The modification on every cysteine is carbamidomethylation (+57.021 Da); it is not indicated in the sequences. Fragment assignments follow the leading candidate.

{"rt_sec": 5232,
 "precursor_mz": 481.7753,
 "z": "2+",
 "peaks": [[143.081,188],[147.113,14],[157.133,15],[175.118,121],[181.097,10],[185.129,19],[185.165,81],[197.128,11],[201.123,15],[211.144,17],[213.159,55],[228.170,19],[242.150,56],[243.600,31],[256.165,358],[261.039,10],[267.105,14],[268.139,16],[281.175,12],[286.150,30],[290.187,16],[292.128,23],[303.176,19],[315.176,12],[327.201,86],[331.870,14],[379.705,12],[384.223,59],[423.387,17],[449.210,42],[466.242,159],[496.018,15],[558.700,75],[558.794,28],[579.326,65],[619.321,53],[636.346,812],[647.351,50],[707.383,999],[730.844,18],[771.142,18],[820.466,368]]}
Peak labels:
175.118  y1 +R
303.176  y2 +Q
466.242  y3 +Y
579.326  y4 +L
636.346  y5 +G
707.383  y6 +A
820.466  y7 +I
143.081  b1 +[+43.0058]-V
256.165  b2 +I
327.201  b3 +A
384.223  b4 +G
286.150  y2-NH3
449.210  y3-NH3
619.321  y5-NH3
228.170  a2
157.133  int(IA-CO)
185.129  int(IA)
242.150  int(IAG)
292.128  int(YQ)
Peptide matches:
#1 [+43.0058]-VIAGLYQR (0.99)
Mods: carbamylation on the N-terminus | Mass error: +1.6 ppm | Share of listed intensity explained: 86% | Bond coverage: 7 of 7 | Neutral mass: 961.536 Da

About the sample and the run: Source species: Homo sapiens. Enzymatic digestion was performed using trypsin. Fragmentation used: HCD.